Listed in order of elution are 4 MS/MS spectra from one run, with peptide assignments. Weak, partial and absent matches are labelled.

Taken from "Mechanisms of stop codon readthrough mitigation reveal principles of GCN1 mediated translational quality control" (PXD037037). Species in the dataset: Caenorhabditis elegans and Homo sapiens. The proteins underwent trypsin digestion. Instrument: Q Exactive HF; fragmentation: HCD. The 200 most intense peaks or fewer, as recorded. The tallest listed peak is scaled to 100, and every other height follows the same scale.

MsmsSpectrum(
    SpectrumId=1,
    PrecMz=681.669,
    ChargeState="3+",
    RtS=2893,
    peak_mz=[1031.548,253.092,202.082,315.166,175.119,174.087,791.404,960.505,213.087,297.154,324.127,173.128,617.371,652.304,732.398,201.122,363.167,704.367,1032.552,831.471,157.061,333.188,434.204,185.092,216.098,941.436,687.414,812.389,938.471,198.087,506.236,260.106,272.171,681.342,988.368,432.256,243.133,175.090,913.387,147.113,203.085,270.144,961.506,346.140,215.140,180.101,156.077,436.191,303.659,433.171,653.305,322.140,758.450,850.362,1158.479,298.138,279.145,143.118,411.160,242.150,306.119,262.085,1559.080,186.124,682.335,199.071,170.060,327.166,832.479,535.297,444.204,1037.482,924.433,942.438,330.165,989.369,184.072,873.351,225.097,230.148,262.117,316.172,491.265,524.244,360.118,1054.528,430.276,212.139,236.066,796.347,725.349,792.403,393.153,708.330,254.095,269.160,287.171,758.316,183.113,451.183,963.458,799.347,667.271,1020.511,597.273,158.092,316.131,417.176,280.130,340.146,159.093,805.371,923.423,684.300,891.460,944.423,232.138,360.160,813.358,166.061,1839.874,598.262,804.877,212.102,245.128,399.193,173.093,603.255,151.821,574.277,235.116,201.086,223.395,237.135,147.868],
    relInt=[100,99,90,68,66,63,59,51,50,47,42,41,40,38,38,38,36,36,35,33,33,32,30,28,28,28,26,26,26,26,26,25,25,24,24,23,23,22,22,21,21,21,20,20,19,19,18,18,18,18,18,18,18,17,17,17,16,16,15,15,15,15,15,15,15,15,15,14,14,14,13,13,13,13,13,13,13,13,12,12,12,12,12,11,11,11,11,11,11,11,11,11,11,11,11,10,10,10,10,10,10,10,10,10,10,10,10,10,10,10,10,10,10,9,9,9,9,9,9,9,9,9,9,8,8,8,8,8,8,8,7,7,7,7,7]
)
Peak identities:
y1 +R: 175.119
y2 +G: 232.138
y3 +T: 333.188
y4 +V: 432.256
y5 +K[Carbamidomethyl]: 617.371
y6 +D: 732.398
y7 +V: 831.471
y8 +E: 960.505
y9 +A: 1031.548
b2 +DH: 253.092
b3 +A: 324.127
b4 +S: 411.160
b5 +I: 524.244
b6 +Q: 652.304
b7 +M[Oxidation]: 799.347
b8 +N: 913.387
y1-NH3: 158.092
b3-H2O: 306.119
b4-H2O: 393.153
b5-H2O: 506.236
b11-NH3++: 598.262
a2: 225.097
b2 iso1: 254.095
b6 iso1: 653.305
y7 iso1: 832.479
y8 iso1: 961.506
y9 iso1: 1032.552
Peptide call: DHASIQM[Oxidation]NVAEVDK[Carbamidomethyl]VTGR (prob. 75%); else none of these (prob. 25%)

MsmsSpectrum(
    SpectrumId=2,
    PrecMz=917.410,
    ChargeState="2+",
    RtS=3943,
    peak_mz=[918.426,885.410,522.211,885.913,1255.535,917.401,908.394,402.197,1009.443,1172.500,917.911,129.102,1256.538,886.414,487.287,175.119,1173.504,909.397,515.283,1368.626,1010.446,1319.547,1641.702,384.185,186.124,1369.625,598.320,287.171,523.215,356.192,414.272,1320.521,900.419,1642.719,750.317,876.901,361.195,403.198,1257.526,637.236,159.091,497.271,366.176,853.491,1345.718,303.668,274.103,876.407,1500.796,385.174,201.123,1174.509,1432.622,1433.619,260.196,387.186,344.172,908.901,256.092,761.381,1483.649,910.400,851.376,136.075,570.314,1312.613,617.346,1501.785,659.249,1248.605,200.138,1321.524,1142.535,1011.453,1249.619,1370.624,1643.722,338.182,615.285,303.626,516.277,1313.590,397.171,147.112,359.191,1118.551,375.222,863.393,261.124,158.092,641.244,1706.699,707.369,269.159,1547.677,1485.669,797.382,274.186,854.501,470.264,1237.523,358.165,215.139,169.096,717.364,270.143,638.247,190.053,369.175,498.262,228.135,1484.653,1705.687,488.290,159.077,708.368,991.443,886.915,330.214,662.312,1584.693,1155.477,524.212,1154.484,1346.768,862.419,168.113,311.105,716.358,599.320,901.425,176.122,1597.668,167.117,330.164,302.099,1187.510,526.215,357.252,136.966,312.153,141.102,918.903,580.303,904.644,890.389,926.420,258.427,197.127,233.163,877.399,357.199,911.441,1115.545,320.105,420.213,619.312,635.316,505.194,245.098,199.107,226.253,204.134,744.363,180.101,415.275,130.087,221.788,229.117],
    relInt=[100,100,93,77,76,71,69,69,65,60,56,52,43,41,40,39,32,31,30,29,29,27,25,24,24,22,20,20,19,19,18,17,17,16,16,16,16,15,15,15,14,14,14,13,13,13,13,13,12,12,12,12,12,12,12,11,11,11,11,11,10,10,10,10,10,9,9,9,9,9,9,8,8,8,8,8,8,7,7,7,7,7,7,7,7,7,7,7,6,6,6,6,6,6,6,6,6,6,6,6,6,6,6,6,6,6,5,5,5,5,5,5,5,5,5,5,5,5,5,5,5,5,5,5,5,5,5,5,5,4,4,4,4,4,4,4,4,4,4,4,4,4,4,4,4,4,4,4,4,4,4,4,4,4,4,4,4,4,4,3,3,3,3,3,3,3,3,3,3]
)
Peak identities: none made
Peptide call: unidentified

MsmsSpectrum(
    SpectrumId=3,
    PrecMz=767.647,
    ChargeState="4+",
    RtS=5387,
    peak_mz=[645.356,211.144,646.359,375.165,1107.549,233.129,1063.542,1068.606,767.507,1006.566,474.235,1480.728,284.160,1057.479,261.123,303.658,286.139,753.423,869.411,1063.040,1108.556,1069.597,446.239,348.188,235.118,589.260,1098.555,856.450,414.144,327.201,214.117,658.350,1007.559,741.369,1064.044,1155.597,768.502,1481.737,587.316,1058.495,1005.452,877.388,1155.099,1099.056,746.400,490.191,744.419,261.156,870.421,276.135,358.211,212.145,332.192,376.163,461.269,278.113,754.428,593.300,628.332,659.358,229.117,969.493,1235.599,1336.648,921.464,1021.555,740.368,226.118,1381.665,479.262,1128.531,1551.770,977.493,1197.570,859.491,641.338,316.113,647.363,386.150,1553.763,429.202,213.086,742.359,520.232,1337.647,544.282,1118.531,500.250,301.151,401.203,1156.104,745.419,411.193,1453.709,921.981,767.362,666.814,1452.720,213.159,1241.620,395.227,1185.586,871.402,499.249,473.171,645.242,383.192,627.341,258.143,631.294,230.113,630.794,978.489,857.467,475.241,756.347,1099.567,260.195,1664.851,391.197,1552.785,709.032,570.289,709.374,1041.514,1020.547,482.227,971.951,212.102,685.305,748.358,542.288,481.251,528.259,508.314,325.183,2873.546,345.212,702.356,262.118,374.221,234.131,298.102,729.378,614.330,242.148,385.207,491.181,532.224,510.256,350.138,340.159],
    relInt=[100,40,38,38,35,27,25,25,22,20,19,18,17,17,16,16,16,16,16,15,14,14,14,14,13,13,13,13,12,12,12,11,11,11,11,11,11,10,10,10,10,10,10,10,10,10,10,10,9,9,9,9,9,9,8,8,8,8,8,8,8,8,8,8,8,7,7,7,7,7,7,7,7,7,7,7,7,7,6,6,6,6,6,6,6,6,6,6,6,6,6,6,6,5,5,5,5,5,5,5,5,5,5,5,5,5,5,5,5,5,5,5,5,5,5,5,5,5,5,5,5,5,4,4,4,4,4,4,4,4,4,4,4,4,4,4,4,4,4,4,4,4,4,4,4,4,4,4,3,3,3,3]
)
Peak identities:
y2 +NK: 261.156
y3 +S: 348.188
y4 +I: 461.269
y6 +PS: 645.356
y7 +V: 744.419
y10 +PNL: 1068.606
y18++: 921.464
y20++ +PK[Carboxymethyl]: 1063.040
y20+++: 709.032
y21++ +A: 1098.555
y22++ +L: 1155.099
b3 +GLD: 286.139
b4 +P: 383.192
y6-H2O: 627.341
y6-NH3: 628.332
b7-H2O: 741.369
b15-H2O: 1480.728
b28-NH3++: 1452.720
a3: 258.143
internal VPS: 284.160
internal PNL: 325.183
internal NVL: 327.201
internal PYN: 375.165
internal PSIS: 385.207
internal PYNV: 474.235
internal DPYN: 490.191
internal PK[Carboxymethyl]GAS: 499.249
internal PYNVL: 587.316
internal PYNVLA: 658.350
internal PYNV iso1: 475.241
y6 iso1: 646.359
y6 iso2: 647.363
internal PYNVLA iso1: 659.358
y7 iso1: 745.419
y20++ iso1: 1063.542
y20++ iso2: 1064.044
y21++ iso1: 1099.056
y22++ iso1: 1155.597
y22++ iso2: 1156.104
b15-H2O iso1: 1481.737
Peptide call: GLDPYNVLAPK[Carboxymethyl]GASGTREDPNLVPSISNK (prob. 40%); else none of these (prob. 60%)

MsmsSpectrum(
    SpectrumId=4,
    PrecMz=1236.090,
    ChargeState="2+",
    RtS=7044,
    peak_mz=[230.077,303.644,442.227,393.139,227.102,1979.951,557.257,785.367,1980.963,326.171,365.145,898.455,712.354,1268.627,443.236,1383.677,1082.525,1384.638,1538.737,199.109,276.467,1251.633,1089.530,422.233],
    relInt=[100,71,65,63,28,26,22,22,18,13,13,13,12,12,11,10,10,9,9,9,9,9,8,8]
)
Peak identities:
y4: 442.227
y5 +D: 557.257
y7 +EV: 785.367
y8 +I: 898.455
y11 +QEI: 1268.627
y12 +D: 1383.677
y18: 1979.951
b2 +DN: 230.077
b3 +Y: 393.139
y11-NH3: 1251.633
a3: 365.145
internal PE-CO: 199.109
internal PE: 227.102
internal VPE: 326.171
y18 iso1: 1980.963
Peptide call: DNYVPEVSALDQEIIEVDPD[Dehydrated]TK (prob. 30%); else DNYVPEVSALDQEIIEVDPDT[Dehydrated]K (prob. 10%); else none of these (prob. 60%)
The peaks do not settle the modification site.